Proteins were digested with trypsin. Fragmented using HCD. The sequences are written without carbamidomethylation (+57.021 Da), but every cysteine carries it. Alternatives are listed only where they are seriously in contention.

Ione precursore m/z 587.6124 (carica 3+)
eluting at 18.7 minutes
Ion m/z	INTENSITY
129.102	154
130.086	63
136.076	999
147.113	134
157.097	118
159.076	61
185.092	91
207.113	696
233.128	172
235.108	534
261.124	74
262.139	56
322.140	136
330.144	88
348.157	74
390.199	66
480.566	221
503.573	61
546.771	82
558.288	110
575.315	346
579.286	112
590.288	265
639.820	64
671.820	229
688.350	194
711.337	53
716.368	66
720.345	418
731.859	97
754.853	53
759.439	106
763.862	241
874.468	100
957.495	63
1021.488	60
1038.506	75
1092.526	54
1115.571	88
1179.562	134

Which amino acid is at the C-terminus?
K = lysine.

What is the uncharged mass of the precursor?
1759.815 Da; that is (m/z − 1.00728) times 3.

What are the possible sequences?
YASPYSAM(ox)DAIGKQDK - 99%

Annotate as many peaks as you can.
Imm-Y (136.08) | a2 (207.11) | b2 (235.11) | y13++ (720.35) | y5 (575.32) | y11++ (590.29) | y14++ (763.86) | y12++ (671.82) | y13+++ (480.57) | y13-CH4SO++ (688.35) | int. PY-CO (233.13) | y1-H2O (129.10) | b3 (322.14) | y1 (147.11) | y11 (1179.56) | int. SP-CO (157.10) | y5-NH3 (558.29) | y7 (759.44) | y8 (874.47) | y14-CH4SO++ (731.86) | int. SP (185.09) | y11-CH4SO (1115.57) | int. SPY-H2O (330.14) | y10++ (546.77) | int. SPY (348.16) | int. PY (261.12) | y3 (390.20) | y12-CH4SO++ (639.82) | y1-NH3 (130.09) | y9-CH4SO (957.50) | int. AS (159.08) | y2 (262.14) | y14-H2O++ (754.85) | y13-H2O++ (711.34)